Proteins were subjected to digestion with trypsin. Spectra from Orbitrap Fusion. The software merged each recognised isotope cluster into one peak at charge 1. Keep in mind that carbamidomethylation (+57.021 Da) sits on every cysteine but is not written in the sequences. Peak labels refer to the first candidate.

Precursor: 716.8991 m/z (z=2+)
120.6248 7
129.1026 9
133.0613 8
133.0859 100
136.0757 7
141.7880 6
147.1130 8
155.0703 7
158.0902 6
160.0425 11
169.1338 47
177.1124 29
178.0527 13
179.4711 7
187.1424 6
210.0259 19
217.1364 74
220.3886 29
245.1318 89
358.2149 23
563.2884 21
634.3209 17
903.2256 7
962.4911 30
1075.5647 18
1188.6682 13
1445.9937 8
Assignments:
y1	147.11
y5	563.29
y6	634.32
y9	962.49
y10	1075.56
y11	1188.67
b2	245.13
b3	358.21
y1-H2O	129.10
a2	217.14
Call: LMLLTNIAGLMDK (0.99)
Modified residues: none | Elemental formula: C63H113N15O18S2 | Theoretical neutral mass: 1431.7829 Da | Mass error: +0.5 ppm | Intensity explained: 49% | Cleavages seen: 6 of 12 | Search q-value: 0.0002 | Order taken from the database: L1-M2, T5-I7, G9-D12